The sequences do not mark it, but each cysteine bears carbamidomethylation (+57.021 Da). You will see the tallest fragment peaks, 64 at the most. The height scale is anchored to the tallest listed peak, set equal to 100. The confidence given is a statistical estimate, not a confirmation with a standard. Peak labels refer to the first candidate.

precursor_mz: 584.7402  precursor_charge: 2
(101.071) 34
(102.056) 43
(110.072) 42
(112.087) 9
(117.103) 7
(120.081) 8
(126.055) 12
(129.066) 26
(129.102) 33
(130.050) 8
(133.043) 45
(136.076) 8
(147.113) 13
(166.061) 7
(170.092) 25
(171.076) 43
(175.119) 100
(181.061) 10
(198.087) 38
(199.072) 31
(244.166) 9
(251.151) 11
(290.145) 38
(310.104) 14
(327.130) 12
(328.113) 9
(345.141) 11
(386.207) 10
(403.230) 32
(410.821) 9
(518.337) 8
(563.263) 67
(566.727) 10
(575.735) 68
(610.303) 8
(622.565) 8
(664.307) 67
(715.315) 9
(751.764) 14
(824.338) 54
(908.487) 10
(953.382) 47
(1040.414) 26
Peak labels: y1 = 175.119, y2 = 290.145, y3 = 403.230, y4 = 563.263, y5 = 664.307, y6 = 824.338, y7 = 953.382, y8 = 1040.414, b3 = 345.141, y3-NH3 = 386.207, b2-H2O = 198.087, b2-NH3 = 199.072, b3-H2O = 327.130, b3-NH3 = 328.113, a1 = 101.071, parent-H2O²⁺ = 575.735, imm(E) = 102.056, imm(R-NH3) = 112.087, imm(C(cam)) = 133.043
Likeliest peptide: QSECTCLDR, secure
PTMs: only the fixed ones | Precursor error: +0.8 ppm | Matched intensity: 68% | Backbone bonds with an ion: 8 of 8 | Precursor neutral mass: 1167.466 Da | Residues whose order the peaks leave open: none

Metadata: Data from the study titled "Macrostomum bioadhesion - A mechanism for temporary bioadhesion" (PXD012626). Sample: Macrostomum lignano. The sample: strain: DV1; material: tail tissue; extract: deglycosylated. Digestion of the proteins employed trypsin. The peptide ions were fragmented by HCD; the mass spectrometer was Q Exactive.